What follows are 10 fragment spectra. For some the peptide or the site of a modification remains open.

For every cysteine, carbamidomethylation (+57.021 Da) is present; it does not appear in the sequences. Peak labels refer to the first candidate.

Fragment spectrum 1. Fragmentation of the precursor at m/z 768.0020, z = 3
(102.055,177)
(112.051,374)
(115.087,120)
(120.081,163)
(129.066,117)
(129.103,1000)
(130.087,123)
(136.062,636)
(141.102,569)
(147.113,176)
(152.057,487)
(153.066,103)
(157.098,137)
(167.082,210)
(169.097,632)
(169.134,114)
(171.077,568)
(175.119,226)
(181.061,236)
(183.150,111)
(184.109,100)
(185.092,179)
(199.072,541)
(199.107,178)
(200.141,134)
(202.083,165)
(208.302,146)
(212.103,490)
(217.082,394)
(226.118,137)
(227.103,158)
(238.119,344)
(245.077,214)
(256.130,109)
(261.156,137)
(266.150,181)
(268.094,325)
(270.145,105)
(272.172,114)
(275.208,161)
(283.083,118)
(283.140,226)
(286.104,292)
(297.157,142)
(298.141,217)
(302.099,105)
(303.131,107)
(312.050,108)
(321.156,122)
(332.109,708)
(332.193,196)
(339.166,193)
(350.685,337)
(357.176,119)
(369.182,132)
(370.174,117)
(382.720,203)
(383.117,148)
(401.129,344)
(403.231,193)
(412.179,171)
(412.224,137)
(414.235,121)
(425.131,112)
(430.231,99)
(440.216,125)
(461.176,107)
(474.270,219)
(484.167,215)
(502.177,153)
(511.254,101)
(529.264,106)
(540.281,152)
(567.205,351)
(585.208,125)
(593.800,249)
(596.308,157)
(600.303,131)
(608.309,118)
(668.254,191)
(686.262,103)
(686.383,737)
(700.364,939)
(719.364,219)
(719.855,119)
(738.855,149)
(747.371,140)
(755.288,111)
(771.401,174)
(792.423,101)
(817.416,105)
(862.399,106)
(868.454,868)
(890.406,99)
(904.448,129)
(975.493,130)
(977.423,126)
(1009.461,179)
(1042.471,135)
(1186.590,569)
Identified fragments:
147.113 y1 +K
275.208 y2 +K
686.383 y6
817.416 y7 +M
904.448 y8 +S
975.493 y9 +A
1186.590 y11 +PN
593.800 y11 2+
217.082 b2 +[Acetyl]-SS
129.103 y1-H2O
130.087 y1-NH3
199.072 b2-H2O
286.104 b3-H3PO4
401.129 b4-H3PO4
502.177 b5-H3PO4
102.055 a1
Leading candidate: [Acetyl]-SSS[Phospho]DTTTSNIPNASMPAQDKK (low) / [Acetyl]-SSSDT[Phospho]TTSNIPNASMPAQDKK (very low) / [Acetyl]-SSSDTTTS[Phospho]NIPNASMPAQDKK (very low) / [Acetyl]-SS[Phospho]SDTTTSNIPNASMPAQDKK (very low)
The site of the modification is ambiguous.

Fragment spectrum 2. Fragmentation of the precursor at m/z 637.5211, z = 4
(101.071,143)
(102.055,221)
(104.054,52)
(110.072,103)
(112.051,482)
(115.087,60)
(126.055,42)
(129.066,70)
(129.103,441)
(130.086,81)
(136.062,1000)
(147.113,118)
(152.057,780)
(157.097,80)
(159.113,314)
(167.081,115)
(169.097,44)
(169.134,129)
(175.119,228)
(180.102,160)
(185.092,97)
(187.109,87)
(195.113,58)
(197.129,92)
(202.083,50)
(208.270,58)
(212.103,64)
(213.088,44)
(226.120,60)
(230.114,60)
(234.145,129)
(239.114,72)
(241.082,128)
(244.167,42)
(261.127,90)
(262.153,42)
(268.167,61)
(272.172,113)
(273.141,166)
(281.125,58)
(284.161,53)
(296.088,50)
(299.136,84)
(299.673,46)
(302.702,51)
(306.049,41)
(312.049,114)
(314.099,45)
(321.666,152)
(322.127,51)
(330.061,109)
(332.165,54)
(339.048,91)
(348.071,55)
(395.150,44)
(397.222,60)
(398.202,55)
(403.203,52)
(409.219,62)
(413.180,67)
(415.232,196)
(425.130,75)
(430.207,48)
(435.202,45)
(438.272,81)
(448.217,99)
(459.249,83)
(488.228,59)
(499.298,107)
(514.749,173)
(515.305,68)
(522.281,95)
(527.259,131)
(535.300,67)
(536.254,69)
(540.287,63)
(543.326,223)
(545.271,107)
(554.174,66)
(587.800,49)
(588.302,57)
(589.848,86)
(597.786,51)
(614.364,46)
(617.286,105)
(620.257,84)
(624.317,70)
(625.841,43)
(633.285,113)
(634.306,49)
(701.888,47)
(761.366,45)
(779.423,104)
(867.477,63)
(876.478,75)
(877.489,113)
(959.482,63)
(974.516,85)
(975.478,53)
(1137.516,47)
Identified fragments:
147.113 y1 +K
415.232 y4 +PNG
543.326 y5 +K
614.364 y6 +A
515.305 b5
129.103 y1-H2O
130.086 y1-NH3
187.109 y2-NH3
397.222 y4-H2O
398.202 y4-NH3
299.673 b6-H3PO4 2+
101.071 Imm-Q
102.055 Imm-E
104.054 Imm-M
Leading candidate: KLMAAT[Phospho]QEESDEEM[Oxidation]EDAKPNGK (medium) / KLMAATQEES[Phospho]DEEM[Oxidation]EDAKPNGK (very low)
The site of the modification is ambiguous.

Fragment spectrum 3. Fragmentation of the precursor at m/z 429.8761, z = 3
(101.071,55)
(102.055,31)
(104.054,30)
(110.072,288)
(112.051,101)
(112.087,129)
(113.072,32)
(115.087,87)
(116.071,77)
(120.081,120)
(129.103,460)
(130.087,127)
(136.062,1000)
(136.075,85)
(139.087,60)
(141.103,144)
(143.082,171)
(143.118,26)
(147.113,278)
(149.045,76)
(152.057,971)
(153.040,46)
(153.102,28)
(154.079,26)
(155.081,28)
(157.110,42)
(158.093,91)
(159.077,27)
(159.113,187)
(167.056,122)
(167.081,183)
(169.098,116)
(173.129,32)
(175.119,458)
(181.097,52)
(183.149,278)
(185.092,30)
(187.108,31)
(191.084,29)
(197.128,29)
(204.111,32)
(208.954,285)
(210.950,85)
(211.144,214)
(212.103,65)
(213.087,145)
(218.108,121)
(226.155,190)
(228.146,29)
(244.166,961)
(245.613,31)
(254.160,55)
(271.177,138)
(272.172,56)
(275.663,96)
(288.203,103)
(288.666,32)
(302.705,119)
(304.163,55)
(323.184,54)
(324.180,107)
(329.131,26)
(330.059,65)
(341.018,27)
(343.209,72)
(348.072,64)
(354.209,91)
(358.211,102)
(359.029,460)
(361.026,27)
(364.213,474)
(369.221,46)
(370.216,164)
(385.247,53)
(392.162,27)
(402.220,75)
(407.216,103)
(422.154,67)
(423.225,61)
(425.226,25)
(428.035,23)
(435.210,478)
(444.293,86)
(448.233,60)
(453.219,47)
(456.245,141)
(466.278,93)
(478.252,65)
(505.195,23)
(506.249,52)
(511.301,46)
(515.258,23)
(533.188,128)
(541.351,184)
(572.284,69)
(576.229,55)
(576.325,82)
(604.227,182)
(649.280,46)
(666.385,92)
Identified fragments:
175.119 y1 +R
272.172 y2 +P
369.221 y3 +P
466.278 y4 +P
157.110 y1-H2O
158.093 y1-NH3
254.160 y2-H2O
112.087 Imm-R-NH3
136.075 Imm-Y
Leading candidate: KDCTGYPPPPR (fairly high)

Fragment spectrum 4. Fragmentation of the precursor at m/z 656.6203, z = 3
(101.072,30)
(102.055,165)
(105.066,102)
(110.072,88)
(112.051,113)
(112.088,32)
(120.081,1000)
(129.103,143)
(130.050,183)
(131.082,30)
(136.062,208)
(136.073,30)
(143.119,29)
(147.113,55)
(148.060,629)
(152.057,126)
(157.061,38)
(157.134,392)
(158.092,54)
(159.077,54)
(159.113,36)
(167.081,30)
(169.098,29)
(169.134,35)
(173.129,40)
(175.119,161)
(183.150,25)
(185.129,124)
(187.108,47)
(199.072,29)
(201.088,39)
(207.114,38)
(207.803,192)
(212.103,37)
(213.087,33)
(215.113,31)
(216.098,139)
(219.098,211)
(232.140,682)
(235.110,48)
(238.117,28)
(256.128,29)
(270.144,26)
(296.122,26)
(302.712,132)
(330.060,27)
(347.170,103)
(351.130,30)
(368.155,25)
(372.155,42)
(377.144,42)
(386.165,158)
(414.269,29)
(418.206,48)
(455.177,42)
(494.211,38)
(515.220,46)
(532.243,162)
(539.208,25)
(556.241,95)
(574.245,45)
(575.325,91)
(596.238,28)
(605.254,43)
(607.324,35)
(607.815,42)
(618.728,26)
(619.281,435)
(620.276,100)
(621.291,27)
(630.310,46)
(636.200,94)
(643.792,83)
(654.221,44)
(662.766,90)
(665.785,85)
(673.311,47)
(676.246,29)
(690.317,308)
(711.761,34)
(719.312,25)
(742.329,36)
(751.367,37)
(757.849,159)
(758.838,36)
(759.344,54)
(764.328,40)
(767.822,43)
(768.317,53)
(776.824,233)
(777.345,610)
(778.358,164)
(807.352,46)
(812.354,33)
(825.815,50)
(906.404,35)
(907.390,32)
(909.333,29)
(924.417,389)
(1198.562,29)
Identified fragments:
175.119 y1 +R
232.140 y2 +G
347.170 y3 +D
418.206 y4 +A
532.243 y5 +N
619.281 y6 +S
690.317 y7 +A
777.345 y8 +S
924.417 y9 +F
216.098 b2 +SQ
158.092 y1-NH3
215.113 y2-NH3
515.220 y5-NH3
759.344 y8-H2O
906.404 y9-H2O
907.390 y9-NH3
199.072 b2-NH3
386.165 b4-H3PO4
574.245 b6-H3PO4
654.221 b6-H2O
673.311 b7-H3PO4
131.082 int SA-CO
159.077 int SA
159.113 int VS-CO
169.098 int VS-H2O
187.108 int VS
207.114 int FS-CO
235.110 int FS
101.072 Imm-Q
112.088 Imm-R-NH3
120.081 Imm-F
Leading candidate: SQS[Phospho]TSTVSSVFSASNADGR (very low) / SQSTSTVSS[Phospho]VFSASNADGR (very low) / SQST[Phospho]STVSSVFSASNADGR (very low) / SQSTST[Phospho]VSSVFSASNADGR (very low)
The site of the modification is ambiguous.

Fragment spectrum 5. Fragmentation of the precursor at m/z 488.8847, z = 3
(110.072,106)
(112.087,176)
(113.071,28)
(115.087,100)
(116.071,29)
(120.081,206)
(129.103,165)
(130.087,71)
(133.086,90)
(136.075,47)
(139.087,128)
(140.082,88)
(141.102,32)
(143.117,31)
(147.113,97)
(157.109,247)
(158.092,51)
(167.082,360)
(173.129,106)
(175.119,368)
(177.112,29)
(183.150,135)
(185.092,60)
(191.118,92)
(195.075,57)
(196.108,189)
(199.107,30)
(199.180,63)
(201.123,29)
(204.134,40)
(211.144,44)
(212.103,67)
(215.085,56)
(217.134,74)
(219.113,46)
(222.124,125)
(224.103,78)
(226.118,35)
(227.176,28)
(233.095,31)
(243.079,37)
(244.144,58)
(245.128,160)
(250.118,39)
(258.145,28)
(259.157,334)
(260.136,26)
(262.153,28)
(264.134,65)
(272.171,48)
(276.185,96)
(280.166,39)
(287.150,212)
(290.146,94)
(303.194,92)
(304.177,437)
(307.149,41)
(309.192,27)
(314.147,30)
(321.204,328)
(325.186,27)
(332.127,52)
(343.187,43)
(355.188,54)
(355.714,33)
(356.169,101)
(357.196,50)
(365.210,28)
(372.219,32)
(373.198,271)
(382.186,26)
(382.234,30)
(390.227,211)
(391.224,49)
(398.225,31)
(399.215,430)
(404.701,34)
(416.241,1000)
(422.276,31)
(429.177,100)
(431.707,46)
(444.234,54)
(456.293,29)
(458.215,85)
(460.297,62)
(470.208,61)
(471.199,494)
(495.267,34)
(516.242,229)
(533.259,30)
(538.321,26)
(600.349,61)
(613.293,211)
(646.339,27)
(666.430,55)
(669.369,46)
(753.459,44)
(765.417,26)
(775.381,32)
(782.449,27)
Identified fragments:
175.119 y1 +R
290.146 y2 +D
516.242 y4 +PE
613.293 y5 +P
307.149 y5 2+
157.109 y1-H2O
158.092 y1-NH3
243.079 b2-H2O
233.095 a2
112.087 Imm-R-NH3
Leading candidate: EMLLTS[Phospho]PPPEDR (low) / EMLLT[Phospho]SPPPEDR (low)
The site of the modification is ambiguous.

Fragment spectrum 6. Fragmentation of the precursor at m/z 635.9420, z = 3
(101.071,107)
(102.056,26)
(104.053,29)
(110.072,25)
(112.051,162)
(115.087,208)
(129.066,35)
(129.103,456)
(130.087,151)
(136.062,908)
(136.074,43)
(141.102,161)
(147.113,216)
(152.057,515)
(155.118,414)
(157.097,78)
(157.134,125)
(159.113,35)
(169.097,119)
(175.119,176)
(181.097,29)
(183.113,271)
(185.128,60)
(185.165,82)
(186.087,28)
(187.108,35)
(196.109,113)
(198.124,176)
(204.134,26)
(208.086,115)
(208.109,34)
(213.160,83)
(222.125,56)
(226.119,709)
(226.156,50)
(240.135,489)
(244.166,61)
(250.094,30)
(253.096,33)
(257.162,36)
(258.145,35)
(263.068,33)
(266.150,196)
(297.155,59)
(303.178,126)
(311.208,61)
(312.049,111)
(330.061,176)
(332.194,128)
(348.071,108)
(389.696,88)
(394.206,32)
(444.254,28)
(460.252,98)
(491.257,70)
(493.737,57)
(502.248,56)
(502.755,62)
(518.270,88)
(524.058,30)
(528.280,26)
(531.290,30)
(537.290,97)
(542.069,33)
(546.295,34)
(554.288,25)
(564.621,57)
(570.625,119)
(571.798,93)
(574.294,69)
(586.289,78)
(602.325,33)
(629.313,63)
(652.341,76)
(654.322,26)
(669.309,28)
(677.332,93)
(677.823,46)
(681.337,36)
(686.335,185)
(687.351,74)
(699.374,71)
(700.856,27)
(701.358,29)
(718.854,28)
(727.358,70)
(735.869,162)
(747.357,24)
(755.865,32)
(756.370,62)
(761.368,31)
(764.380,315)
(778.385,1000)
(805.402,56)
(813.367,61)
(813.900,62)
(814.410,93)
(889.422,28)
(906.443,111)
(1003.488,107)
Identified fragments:
147.113 y1 +K
332.194 y3 +GQ
460.252 y5 +GA
574.294 y6 +N
537.290 y10 2+
813.367 y15 2+
129.103 y1-H2O
130.087 y1-NH3
257.162 y2-H2O
258.145 y2-NH3
528.280 y10-H2O 2+
571.798 y11-H3PO4 2+
629.313 y12-H3PO4 2+
686.335 y13-H3PO4 2+
735.869 y14-H3PO4 2+
764.380 y15-H3PO4 2+
183.113 b2-H3PO4
240.135 b3-H3PO4
253.096 a2
186.087 int GAG
101.071 Imm-Q
102.056 Imm-E
Leading candidate: T[Phospho]VGVNDS[Phospho]RTELNGAGQK (medium) / T[Phospho]VGVNDSRT[Phospho]ELNGAGQK (very low)
The site of the modification is ambiguous.

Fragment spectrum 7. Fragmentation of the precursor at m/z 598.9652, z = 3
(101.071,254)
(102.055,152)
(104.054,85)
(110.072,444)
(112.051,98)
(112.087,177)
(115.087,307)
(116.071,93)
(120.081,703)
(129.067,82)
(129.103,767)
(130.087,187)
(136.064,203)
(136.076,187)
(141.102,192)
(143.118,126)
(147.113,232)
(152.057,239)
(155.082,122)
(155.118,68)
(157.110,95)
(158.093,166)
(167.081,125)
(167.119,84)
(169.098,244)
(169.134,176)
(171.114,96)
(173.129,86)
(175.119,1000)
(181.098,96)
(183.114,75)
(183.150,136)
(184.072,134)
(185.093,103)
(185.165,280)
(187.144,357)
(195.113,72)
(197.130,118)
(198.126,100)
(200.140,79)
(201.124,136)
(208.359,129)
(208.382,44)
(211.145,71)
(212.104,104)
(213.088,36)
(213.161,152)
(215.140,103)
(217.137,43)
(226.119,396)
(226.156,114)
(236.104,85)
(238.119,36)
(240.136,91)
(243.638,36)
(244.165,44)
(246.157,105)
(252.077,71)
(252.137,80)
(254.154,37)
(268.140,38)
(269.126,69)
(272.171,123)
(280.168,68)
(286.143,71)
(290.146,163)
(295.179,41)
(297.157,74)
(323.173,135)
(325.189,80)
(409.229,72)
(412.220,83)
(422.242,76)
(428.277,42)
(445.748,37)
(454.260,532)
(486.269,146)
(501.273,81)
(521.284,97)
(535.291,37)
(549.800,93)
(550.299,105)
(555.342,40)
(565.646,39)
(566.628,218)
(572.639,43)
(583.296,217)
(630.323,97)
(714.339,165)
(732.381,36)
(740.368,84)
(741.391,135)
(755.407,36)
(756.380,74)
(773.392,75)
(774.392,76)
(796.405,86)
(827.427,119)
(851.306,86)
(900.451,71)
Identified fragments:
175.119 y1 +R
290.146 y2 +D
195.113 y3 2+ +V
486.269 y4 +P
243.638 y4 2+
169.098 b2 +AP
157.110 y1-H2O
158.093 y1-NH3
740.368 y7-H2O
141.102 a2
112.087 Imm-R-NH3
120.081 Imm-F
Leading candidate: APLSNLT[Phospho]FINSAPVDR (low) / APLSNLTFINS[Phospho]APVDR (very low) / APLS[Phospho]NLTFINSAPVDR (very low)
The site of the modification is ambiguous.

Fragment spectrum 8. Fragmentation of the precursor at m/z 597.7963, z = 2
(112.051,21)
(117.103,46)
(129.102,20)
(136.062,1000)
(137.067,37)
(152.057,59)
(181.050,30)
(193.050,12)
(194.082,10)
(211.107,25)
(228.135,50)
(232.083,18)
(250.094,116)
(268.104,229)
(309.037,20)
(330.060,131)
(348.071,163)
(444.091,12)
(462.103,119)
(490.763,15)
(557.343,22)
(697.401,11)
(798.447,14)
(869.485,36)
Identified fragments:
557.343 y5
228.135 b2 +VQ
129.102 y1-H2O
697.401 y7-H3PO4
798.447 y8-H3PO4
869.485 y9-H3PO4
211.107 b2-NH3
Leading candidate: VQATAS[Phospho]PNKAK (medium) / VQAT[Phospho]ASPNKAK (very low)
The site of the modification is ambiguous.

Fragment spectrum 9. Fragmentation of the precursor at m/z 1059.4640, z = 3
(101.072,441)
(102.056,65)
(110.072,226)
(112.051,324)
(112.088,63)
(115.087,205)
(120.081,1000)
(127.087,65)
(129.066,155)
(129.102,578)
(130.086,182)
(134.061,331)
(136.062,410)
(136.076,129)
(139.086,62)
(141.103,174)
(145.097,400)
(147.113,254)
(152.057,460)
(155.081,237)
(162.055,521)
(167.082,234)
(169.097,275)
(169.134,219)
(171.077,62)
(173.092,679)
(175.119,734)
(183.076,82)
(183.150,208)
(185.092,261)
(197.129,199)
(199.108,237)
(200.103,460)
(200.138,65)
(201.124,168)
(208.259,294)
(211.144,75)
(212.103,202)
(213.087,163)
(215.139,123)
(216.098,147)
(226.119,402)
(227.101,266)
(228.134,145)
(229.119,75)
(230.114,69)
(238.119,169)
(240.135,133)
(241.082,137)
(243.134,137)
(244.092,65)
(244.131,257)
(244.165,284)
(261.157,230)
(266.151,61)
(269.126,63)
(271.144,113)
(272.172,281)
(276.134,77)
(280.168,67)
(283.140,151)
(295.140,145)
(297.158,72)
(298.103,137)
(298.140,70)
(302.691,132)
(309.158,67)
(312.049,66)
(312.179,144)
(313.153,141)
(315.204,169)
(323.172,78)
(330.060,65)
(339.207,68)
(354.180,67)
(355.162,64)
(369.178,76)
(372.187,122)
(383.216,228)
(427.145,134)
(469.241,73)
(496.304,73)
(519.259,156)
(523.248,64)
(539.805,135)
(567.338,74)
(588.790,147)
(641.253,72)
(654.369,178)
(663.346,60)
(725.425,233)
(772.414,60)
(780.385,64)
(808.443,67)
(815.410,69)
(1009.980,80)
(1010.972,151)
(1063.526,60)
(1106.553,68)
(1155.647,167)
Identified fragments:
175.119 y1 +R
312.179 y2 +H
383.216 y3 +A
496.304 y4 +L
567.338 y5 +A
654.369 y6 +S
1106.553 y10
173.092 b2 +TA
244.131 b3 +A
372.187 b4 +Q
519.259 b5 +F
808.443 y8-CH4SO
780.385 y15-H3PO4 2+
155.081 b2-H2O
226.119 b3-H2O
354.180 b4-H2O
355.162 b4-NH3
145.097 a2
212.103 int ASA-H2O
230.114 int ASA
101.072 Imm-Q
110.072 Imm-H
112.088 Imm-R-NH3
120.081 Imm-F
Leading candidate: TAAQFSVSPSTFQS[Phospho]PIS[Phospho]SSSFM[Oxidation]ASALAHR (very low) / TAAQFSVS[Phospho]PSTFQSPIS[Phospho]SSSFM[Oxidation]ASALAHR (very low) / TAAQFSVSPSTFQS[Phospho]PISS[Phospho]SSFM[Oxidation]ASALAHR (very low) / TAAQFSVS[Phospho]PSTFQSPISS[Phospho]SSFM[Oxidation]ASALAHR (very low)
The site of the modification is ambiguous.

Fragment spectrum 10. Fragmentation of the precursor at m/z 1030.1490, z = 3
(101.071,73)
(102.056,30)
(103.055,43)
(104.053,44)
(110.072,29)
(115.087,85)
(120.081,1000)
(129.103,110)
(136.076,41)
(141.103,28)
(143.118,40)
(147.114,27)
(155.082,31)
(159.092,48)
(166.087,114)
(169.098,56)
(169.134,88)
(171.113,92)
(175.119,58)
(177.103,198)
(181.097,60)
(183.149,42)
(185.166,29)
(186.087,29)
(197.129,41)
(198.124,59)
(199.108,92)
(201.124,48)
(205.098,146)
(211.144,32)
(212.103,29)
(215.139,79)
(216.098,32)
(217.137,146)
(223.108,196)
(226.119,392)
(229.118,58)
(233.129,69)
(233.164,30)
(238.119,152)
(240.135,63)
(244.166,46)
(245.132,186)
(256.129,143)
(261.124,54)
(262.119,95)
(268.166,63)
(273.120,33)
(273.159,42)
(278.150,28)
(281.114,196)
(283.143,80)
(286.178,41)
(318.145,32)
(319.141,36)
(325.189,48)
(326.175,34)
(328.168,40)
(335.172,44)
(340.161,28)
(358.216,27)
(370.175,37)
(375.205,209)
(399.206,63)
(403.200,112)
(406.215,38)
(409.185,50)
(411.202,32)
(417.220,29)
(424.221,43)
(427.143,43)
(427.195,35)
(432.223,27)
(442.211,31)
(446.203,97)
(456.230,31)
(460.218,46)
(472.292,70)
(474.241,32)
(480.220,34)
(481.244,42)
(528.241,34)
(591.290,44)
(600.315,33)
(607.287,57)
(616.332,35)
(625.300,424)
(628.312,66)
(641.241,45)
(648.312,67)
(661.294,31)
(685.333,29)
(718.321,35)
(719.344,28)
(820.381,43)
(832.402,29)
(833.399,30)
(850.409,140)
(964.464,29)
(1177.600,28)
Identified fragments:
166.087 y1 +F
223.108 y2 +G
370.175 y3 +F
427.195 y4 +G
528.241 y5 +T
625.300 y6 +P
850.409 y8 +PQ
245.132 b2 +LM
358.216 b3 +I
205.098 y2-H2O
409.185 y4-H2O
607.287 y6-H2O
832.402 y8-H2O
1177.600 b13-H3PO4
217.137 a2
212.103 int GPG
226.119 int AGP
238.119 int PTG-H2O
256.129 int PTG
262.119 int GFG
268.166 int ITA-H2O
273.120 int TNG
286.178 int ITA
318.145 int PYG
319.141 int NGF
325.189 int VPQ
340.161 int GPGQ
403.200 int PTGF
417.220 int MITA
424.221 int PQPT
446.203 int PYGQ
460.218 int PTGFG
481.244 int PQPTG
628.312 int PQPTGF
661.294 int PYGQTN
101.071 Imm-Q
104.053 Imm-M
120.081 Imm-F
136.076 Imm-Y
833.399 y8-H2O isotope
Leading candidate: LMITAGPGQAS[Phospho]PAPYGQTNGFVPQPTGFGF (medium) / LMITAGPGQASPAPYGQT[Phospho]NGFVPQPTGFGF (very low) / LMITAGPGQASPAPY[Phospho]GQTNGFVPQPTGFGF (very low)
The site of the modification is ambiguous.

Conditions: The sample derives from Neurospora crassa. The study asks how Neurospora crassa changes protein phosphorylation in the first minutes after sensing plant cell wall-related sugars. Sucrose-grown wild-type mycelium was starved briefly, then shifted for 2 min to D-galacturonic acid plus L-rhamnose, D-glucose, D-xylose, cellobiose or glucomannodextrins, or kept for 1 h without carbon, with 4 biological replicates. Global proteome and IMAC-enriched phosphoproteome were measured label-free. Proteins were subjected to digestion with trypsin. MS/MS acquired on Q Exactive.